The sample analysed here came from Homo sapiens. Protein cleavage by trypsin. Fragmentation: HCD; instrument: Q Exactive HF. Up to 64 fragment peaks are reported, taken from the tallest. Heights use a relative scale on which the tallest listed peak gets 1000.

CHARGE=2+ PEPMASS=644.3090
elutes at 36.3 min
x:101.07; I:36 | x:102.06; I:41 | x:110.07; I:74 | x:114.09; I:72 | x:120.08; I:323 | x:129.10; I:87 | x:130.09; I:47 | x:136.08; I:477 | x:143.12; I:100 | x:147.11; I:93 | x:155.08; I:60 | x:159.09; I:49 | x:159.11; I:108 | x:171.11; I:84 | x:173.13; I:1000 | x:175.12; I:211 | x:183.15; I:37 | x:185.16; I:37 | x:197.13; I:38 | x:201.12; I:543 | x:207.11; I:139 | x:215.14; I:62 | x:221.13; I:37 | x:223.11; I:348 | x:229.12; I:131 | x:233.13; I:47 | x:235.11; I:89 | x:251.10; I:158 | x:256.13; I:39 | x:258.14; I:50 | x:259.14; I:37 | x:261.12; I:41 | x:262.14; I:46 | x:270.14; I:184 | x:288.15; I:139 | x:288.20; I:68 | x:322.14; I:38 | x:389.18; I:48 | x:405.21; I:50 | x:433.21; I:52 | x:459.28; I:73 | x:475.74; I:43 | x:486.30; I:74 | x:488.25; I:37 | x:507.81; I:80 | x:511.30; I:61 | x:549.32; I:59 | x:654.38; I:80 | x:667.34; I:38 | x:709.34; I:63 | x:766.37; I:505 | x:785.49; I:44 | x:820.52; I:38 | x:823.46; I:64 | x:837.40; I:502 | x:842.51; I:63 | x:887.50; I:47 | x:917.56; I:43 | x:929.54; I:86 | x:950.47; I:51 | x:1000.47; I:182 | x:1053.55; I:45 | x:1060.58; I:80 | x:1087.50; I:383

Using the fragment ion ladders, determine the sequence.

A precursor at m/z 644.3090 with charge 2+ means a neutral mass of 1286.603 Da.

With water plus a proton (19.018) as the starting point, the y ladder from the C-terminus reads:
y1 175.12: +156.10 = R
y2 288.20: +113.08 = L/I
y4 549.32: +261.12 = a gap (could be F + N, in either order)
y5 709.34: +160.02 = C(+57.02)
y6 766.37: +57.03 = G
y7 837.40: +71.03 = A
y8 1000.47: +163.07 = Y
y9 1087.50: +87.03 = S
From the final y ion to the full peptide (MH+): 200.11 = a gap (could be L/I + S, or T + V, in either order)

With a proton (1.007) as the starting point, the b ladder from the N-terminus reads:
b2 201.12: +200.11 = a gap (could be L/I + S, or T + V, in either order)
b3 288.15: +87.03 = S

Sequence with mass gaps: <200.11>SYAGC[Carbamidomethyl]<261.12>LR. L is written for L/I.

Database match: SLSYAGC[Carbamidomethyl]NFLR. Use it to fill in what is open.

200.11: SL, 200.116 by calculation
261.12: NF, 261.111 by calculation
Whole peptide: calculated 1286.608 Da, measured 1286.603.

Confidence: 0.99
Interpreted peaks:
175.12: y1
288.20: y2
549.32: y4
709.34: y5
766.37: y6
837.40: y7
1000.47: y8
1087.50: y9
201.12: b2
288.15: b3
270.14: b3-H2O
433.21: b4-H2O
173.13: a2
207.11: internal YA-CO
223.11: internal SY-CO
235.11: internal YA
251.10: internal SY
322.14: internal SYA
120.08: Imm-F
136.08: Imm-Y